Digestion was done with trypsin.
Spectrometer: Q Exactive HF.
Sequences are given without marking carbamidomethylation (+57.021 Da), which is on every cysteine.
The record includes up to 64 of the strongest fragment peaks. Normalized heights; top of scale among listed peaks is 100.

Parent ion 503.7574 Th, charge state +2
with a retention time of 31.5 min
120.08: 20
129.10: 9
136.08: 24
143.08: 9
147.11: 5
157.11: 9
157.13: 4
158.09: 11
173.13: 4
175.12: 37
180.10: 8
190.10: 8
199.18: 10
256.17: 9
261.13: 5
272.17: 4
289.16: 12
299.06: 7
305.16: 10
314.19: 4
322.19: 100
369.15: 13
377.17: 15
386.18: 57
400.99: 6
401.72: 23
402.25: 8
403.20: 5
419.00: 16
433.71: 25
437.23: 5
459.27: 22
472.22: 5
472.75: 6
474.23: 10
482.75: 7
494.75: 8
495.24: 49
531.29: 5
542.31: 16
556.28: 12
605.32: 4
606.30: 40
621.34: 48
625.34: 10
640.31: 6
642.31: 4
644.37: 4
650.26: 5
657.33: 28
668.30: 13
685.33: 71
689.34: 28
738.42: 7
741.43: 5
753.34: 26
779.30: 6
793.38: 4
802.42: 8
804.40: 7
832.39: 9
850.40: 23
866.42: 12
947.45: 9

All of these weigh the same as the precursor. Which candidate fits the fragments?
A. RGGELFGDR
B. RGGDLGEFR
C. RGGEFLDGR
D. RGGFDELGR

Result: B, RGGDLGEFR. Match counts for b and y ions: 4 for A, 9 for B, 4 for C and 4 for D.

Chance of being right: 99%
Peak labels: 175.12 [y1 +R], 322.19 [y2 +F], 621.34 [y5 +LGE], 793.38 [y7 +GD], 850.40 [y8 +G], 386.18 [b4], 556.28 [b6 +LG], 685.33 [b7 +E], 832.39 [b8 +F], 157.11 [y1-H2O], 158.09 [y1-NH3], 305.16 [y2-NH3], 369.15 [b4-NH3], 668.30 [b7-NH3], 657.33 [a7], 804.40 [a8], 494.75 [prec-H2O^2], 495.24 [prec-NH3^2], 120.08 [immonium F]